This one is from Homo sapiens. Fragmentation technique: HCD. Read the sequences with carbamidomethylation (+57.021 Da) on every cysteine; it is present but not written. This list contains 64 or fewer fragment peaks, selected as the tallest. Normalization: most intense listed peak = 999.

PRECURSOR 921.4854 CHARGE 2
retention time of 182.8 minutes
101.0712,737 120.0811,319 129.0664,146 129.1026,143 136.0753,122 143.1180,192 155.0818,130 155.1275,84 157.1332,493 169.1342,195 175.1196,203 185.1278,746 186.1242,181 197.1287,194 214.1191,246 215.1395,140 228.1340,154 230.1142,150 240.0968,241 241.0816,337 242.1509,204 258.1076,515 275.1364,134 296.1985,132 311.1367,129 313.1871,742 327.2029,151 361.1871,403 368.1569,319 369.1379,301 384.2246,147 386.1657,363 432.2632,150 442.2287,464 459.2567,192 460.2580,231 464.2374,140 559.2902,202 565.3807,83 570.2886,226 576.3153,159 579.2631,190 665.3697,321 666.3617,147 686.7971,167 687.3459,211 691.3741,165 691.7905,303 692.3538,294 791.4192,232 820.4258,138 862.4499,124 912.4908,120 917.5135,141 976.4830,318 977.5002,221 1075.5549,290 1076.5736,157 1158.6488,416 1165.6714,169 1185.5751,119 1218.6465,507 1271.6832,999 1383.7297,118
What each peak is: 101.07 (Imm-Q); 129.10 (y1-H2O); 157.13 (a2); 185.13 (b2); 296.20 (internal PVV); 313.19 (b3); 368.16 (internal QEQ-H2O); 384.22 (internal VVNA); 386.17 (internal QEQ); 442.23 (b4); 464.24 (y4); 570.29 (b5); 579.26 (y5); 691.37 (y13-H2O++); 692.35 (y6); 791.42 (y7); 820.43 (y15-NH3++); 862.45 (y8); 976.48 (y9); 1075.55 (y10); 1271.68 (y12)
Sequence: ALQEQPVVNAVIDDTTK picked at isotope +1 (prob. 90%)
Modifications: none; Bond coverage: 11 of 16; Protein's organism: Homo sapiens; Observed mass: 1840.956 Da (M+1 peak)